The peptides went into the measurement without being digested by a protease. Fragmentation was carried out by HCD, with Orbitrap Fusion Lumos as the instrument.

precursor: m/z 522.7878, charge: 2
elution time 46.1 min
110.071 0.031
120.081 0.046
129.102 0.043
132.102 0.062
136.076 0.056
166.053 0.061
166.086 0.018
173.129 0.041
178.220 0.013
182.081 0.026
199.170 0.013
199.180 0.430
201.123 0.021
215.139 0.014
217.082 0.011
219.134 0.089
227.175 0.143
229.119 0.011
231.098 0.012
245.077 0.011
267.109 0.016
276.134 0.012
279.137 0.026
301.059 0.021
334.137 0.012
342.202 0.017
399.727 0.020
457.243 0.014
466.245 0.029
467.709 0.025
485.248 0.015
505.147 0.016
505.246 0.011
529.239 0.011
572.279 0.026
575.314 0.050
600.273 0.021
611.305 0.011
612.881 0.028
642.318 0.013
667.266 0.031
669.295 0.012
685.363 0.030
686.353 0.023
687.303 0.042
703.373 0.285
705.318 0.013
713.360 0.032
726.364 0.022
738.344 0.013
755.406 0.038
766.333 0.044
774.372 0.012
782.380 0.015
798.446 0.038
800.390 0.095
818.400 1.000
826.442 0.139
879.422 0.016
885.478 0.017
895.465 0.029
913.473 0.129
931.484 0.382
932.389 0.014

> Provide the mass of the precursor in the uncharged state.
First m/z − 1.00728, then × 2: 1043.561 Da.

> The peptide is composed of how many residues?
The peptide is 9 residues long.

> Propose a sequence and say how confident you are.
ILDQREASI (near certain)

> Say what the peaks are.
  132.102 y1
  199.180 a2
  201.123 y2-H2O
  219.134 y2
  227.175 b2
  229.119 internal-LD
  342.202 b3
  457.243 b8 2+
  466.245 y8 2+
  485.248 internal-QREA
  529.239 internal-DQRE
  575.314 y5
  685.363 y6-H2O
  686.353 y6-NH3
  703.373 y6
  755.406 b6
  798.446 a7
  800.390 y7-H2O
  818.400 y7
  826.442 b7
  885.478 a8
  895.465 b8-H2O
  913.473 b8
  931.484 y8

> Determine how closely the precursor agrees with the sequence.
-0.1 ppm, based on a calculated m/z of 522.7878.

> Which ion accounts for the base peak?
m/z 818.400 is due to y7, that is, the last 7 residues (DQREASI), charge 1+.

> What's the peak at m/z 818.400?
The ion y7 accounts for m/z 818.400: the last 7 residues (DQREASI), charge 1+.